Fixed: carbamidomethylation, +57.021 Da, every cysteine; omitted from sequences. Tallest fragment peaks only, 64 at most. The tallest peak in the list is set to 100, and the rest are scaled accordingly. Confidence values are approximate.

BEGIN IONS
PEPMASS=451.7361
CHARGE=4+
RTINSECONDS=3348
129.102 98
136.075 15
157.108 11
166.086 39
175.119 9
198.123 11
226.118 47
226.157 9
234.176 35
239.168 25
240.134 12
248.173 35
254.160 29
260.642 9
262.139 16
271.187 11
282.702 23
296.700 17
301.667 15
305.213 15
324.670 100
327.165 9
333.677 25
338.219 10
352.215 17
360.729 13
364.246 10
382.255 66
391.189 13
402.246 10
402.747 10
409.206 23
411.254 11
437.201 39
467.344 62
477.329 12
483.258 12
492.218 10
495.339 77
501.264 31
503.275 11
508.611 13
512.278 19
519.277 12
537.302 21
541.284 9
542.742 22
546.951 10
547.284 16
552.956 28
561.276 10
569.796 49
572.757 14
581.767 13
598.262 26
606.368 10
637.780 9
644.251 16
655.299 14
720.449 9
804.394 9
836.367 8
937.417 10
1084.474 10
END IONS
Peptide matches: {"RPKLPQTSDDEKKDF": 0.99}
Mods: none
Theoretical neutral mass: 1802.9163 Da
Error: -0.5 ppm
Share of listed intensity explained: 71%
Bonds covered: 12 of 14
Source protein: SRA stem-loop-interacting RNA-binding protein, mitochondrial (SLIRP, Q9GZT3)
Protein's organism: Homo sapiens
Order not shown by the fragments: R1-P2, S8-D9
Explained peaks: y1 = 166.09, internal PQ-CO = 198.12, internal PQ = 226.12, internal PK = 226.16, b4-H2O^2+ = 239.17, b4^2+ = 248.17, b2 = 254.16, y4-NH3^2+ = 260.64, b5^2+ = 296.70, y5-H2O^2+ = 324.67, internal PQT = 327.17, y5^2+ = 333.68, b6-NH3^2+ = 352.22, b6^2+ = 360.73, b3-H2O = 364.25, b3 = 382.26, y6^2+ = 391.19, b7-H2O^2+ = 402.25, b7-H2O^2+ iso1 = 402.75, y3 = 409.21, b7^2+ = 411.25, y11^3+ = 437.20, a4 = 467.34, b4-H2O = 477.33, y8^2+ = 492.22, b4 = 495.34, internal DEKK = 501.26, b9-H2O^2+ = 503.28, b13^3+ = 508.61, b9^2+ = 512.28, y4 = 537.30, y9^2+ = 542.74, b14^3+ = 546.95, b14^3+ iso1 = 547.28, b10-NH3^2+ = 561.28, b10^2+ = 569.80, y10-NH3^2+ = 598.26, internal PQTSDD = 644.25, y11^2+ = 655.30, b6 = 720.45, y9 = 1084.47

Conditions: The study's record names Homo sapiens and Mus musculus. Protease for the digest: trypsin. Measured on Q Exactive.